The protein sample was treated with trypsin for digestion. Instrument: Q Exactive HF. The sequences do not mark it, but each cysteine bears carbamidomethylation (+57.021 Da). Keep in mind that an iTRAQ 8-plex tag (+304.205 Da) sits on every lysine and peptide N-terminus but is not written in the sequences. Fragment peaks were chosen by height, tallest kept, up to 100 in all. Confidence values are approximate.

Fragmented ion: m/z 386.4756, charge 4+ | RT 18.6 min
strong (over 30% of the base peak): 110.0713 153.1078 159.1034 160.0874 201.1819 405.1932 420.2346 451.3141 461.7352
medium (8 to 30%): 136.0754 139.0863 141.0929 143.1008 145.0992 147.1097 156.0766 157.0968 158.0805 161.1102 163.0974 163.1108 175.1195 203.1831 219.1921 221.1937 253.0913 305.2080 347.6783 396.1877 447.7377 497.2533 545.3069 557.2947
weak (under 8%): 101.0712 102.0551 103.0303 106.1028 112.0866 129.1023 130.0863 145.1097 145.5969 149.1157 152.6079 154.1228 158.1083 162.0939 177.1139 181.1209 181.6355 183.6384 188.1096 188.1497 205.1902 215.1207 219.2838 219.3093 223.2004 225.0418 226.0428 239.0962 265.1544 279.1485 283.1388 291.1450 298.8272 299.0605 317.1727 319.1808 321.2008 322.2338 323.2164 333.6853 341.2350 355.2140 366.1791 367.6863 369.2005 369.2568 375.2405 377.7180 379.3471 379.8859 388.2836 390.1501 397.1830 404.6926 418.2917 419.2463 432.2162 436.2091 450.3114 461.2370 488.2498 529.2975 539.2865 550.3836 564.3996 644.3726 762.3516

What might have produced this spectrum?
DHHDLAVK
Est. probability: 99%

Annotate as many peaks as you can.
110.0713 = imm(H), 279.1485 = b2++, 305.2080 = whole tag, 347.6783 = b3++, 390.1501 = HHD internal, 396.1877 = b4-H2O++, 405.1932 = b4++, 420.2346 = b1, 451.3141 = y1, 461.7352 = b5++, 488.2498 = b6-H2O++, 497.2533 = b6++, 529.2975 = a2, 539.2865 = b2-H2O, 550.3836 = y2, 557.2947 = b2

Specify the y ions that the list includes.
y1 and y2.

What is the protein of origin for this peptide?
Putative transport and Golgi organization protein 1 isoform X3 (C7M84_009112, A0A3R7MY47), residues 92 to 99.